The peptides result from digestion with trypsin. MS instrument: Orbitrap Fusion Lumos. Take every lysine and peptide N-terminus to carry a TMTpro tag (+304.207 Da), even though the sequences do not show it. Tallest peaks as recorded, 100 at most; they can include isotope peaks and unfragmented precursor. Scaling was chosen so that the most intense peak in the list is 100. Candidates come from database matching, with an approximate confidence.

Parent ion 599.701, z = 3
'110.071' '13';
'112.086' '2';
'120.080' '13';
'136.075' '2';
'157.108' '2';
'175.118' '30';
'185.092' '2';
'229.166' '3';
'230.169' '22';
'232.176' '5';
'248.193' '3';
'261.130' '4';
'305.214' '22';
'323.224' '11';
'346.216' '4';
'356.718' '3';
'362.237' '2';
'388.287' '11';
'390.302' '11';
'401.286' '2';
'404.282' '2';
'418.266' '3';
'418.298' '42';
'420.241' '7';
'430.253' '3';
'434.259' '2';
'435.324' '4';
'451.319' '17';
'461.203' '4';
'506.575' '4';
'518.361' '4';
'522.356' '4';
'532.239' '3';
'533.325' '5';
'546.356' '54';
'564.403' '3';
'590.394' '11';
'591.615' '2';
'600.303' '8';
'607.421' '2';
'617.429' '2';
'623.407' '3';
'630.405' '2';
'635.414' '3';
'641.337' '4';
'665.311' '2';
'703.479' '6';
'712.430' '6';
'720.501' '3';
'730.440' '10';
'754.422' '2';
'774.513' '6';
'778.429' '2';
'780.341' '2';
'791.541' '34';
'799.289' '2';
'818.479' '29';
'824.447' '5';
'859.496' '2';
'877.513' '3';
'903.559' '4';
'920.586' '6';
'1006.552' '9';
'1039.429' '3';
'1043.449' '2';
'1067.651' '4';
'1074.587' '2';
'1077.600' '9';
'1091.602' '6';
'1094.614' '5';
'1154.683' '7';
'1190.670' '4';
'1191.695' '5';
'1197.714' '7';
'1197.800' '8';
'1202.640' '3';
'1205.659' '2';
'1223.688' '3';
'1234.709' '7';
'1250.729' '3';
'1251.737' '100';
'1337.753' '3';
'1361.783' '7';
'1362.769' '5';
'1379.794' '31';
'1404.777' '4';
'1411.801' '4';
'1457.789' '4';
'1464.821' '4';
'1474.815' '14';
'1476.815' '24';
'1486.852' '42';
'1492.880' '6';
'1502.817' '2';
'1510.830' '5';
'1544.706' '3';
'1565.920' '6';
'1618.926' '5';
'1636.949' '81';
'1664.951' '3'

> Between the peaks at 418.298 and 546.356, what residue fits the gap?
The residue matching the gap of 128.058 is glutamine (Q), residue mass 128.059.

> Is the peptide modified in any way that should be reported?
Nope.

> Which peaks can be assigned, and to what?
175.118	y_1 +R
607.421	y_2 +K
720.501	y_3 +L
791.541	y_4 +A
920.586	y_5 +E
1067.651	y_6 +F
1154.683	y_7 +S
1251.737	y_8 +P
1379.794	y_9 +Q
418.298	b_1 +L
546.356	b_2 +Q
730.440	b_4 +PS
877.513	b_5 +F
1006.552	b_6 +E
1190.670	b_8 +AL
157.108	y_1-18
590.394	y_2-17
703.479	y_3-17
774.513	y_4-17
903.559	y_5-17
1234.709	y_8-17
1361.783	y_9-18
1362.769	y_9-17
712.430	b_4-18
859.496	b_5-18
390.302	a_1
518.361	a_2
185.092	int(PS)
461.203	int(PSFE)
532.239	int(PSFEA)
617.429	int(ALK)
112.086	imm R-17
120.080	imm F
305.214	whole tag

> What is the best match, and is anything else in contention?
LQPSFEALKR
Confidence: 99%

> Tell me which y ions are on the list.
y1, y2, y3, y4, y5, y6, y7, y8 and y9.

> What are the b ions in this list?
b1, b2, b4, b5, b6 and b8.

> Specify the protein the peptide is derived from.
Microtubule-actin cross-linking factor 1, isoforms 6/7 (Macf1, Q69ZZ9), residues 1863 to 1872.